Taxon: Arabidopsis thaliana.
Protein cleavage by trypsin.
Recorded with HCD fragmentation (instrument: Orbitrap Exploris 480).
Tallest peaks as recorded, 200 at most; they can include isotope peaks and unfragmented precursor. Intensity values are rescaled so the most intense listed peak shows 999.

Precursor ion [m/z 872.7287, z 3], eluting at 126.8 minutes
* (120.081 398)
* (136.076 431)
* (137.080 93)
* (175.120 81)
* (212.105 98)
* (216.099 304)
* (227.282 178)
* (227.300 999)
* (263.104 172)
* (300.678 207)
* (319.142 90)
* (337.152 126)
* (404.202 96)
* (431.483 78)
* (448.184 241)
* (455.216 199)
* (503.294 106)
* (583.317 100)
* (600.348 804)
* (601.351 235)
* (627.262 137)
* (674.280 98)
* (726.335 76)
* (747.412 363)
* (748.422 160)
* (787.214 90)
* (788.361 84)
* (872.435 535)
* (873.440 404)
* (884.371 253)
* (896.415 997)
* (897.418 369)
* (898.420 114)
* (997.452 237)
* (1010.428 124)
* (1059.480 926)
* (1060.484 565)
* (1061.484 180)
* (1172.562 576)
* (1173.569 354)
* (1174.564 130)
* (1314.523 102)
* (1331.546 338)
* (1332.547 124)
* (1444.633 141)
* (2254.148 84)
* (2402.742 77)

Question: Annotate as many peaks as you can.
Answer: 896.42 -> y7 | 1059.48 -> y8 | 600.35 -> y5 | 1172.56 -> y9 | 1060.48 -> y8 iso1 | 136.08 -> Imm-Y | 120.08 -> Imm-F | 897.42 -> y7 iso1 | 747.41 -> y6 | 1173.57 -> y9 iso1 | 1331.55 -> b12 | 448.18 -> b4 | 601.35 -> y5 iso1 | 300.68 -> y5^2 | 455.22 -> internal PELD | 1061.48 -> y8 iso2 | 263.10 -> b2 | 748.42 -> y6 iso1 | 1444.63 -> b13 | 1174.56 -> y9 iso2 | 1332.55 -> b12 iso1 | 898.42 -> y7 iso2 | 503.29 -> y4 | 1314.52 -> b12-NH3 | 583.32 -> y5-NH3 | 674.28 -> b6 | 137.08 -> Imm-Y iso1 | 175.12 -> y1

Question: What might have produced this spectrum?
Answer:
  FDGQPELDEEGNILYC[+45.9877]FPSLQR (near certain)

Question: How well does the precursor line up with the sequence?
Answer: The m/z calculates to 872.7297, so the error is -1.1 ppm.